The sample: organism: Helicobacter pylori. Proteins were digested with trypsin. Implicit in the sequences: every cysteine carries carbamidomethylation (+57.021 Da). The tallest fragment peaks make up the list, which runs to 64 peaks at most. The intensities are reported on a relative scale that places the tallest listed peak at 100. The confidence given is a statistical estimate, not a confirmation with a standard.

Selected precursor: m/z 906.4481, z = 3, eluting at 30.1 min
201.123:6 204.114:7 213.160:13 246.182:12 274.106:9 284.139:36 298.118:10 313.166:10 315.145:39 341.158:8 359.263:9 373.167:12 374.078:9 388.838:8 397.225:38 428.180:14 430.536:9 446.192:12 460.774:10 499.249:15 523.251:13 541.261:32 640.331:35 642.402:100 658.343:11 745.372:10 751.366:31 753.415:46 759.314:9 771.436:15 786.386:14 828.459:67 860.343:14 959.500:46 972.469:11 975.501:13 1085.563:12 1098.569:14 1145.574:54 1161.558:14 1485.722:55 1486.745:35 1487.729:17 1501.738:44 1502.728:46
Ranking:
1. IVSADATIWQM[+15.9949]PGWWMGEPWIVK, probability 45%
2. IVSADATIWQMP[+15.9949]GWWMGEPWIVK, probability 30%
3. IVSADATIWQMPGWWM[+15.9949]GEPWIVK, probability 15%
4. IVSADATIWQMPGW[+15.9949]WMGEPWIVK, probability 10%
Fragment matches for the first candidate: 213.160 is b2, 246.182 is y2, 284.139 is internal PW, 315.145 is internal WQ, 341.158 is internal PGW, 359.263 is y3, 373.167 is internal WW, 397.225 is internal PWI, 640.331 is b7-H2O, 642.402 is y5, 658.343 is b7, 753.415 is b8-H2O, 771.436 is b8, 828.459 is y7, 959.500 is y8, 1085.563 is b10, 1145.574 is y9, 1485.722 is y12